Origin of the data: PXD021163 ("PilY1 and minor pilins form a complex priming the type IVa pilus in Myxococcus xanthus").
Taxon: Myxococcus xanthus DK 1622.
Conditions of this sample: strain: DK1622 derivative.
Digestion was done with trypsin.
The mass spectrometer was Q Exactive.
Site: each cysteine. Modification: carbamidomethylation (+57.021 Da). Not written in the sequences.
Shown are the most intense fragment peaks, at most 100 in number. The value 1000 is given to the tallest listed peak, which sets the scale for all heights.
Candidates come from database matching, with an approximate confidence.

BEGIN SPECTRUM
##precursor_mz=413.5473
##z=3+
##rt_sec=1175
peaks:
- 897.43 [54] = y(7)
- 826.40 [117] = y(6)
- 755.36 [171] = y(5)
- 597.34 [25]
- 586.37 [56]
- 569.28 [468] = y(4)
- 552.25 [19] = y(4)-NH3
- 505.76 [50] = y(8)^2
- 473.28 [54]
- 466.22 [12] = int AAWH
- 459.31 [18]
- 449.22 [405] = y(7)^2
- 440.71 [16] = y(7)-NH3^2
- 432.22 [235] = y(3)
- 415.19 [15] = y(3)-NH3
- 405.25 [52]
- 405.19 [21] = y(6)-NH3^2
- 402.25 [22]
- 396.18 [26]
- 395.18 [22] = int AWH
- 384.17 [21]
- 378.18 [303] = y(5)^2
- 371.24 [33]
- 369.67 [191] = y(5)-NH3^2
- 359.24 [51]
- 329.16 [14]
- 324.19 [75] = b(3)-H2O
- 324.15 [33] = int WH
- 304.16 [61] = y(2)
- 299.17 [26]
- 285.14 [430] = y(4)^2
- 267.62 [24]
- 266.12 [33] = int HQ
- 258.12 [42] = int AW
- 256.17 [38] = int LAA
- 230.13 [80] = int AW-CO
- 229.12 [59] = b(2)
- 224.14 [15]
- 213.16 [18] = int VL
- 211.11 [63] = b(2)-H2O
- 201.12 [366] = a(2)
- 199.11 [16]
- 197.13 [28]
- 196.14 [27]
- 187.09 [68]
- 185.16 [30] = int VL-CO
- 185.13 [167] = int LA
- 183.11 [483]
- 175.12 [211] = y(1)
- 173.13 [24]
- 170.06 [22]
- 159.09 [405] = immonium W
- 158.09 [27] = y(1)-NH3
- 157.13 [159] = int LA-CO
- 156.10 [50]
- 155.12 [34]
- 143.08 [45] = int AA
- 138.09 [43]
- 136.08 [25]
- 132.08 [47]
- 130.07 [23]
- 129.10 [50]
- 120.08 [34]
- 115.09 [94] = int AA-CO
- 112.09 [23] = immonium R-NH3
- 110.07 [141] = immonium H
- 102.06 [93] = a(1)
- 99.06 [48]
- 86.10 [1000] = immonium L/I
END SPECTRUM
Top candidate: EVLAAWHQER
Confidence: 0.99
Other candidates: none found
Modified residues: none
Monoisotopic mass: 1237.6204 Da
Precursor mass error: -0.2 ppm
Matched intensity: 80%
Cleavages seen: 8 of 9
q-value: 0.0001
Measured neutral mass: 1237.620 Da
Residues whose order the peaks leave open: E1-V2